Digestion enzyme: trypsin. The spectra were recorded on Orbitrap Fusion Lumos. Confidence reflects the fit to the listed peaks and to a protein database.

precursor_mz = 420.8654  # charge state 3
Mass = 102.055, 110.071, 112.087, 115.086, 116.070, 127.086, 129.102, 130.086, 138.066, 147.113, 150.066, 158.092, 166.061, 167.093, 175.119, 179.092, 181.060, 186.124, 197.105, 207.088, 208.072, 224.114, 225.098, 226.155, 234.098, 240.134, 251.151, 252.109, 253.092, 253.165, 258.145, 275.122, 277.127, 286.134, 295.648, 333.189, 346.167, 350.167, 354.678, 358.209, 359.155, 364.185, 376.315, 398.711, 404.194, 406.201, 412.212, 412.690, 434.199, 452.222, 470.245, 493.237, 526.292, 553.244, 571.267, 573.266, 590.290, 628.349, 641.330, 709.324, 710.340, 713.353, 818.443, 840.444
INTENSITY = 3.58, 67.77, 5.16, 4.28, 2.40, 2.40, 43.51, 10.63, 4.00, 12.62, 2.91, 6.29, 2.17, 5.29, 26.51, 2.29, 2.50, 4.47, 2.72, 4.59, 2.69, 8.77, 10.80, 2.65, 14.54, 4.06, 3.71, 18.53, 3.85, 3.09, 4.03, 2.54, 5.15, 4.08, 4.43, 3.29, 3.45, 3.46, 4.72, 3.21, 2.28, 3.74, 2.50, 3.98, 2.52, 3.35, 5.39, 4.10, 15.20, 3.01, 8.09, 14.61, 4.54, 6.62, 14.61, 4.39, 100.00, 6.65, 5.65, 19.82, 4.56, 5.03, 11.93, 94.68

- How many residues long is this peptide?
  11 residues in total.

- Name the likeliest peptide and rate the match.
  SHNVDHTHSAR
ID confidence: 90%

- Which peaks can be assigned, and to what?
  110.071 is imm H, 112.087 is imm R-NH3, 158.092 is y1-NH3, 175.119 is y1, 197.105 is a2, 207.088 is b2-H2O, 225.098 is b2, 277.127 is b5 2+, 333.189 is y3, 346.167 is y6-NH3 2+, 354.678 is y6 2+, 470.245 is y4, 553.244 is b5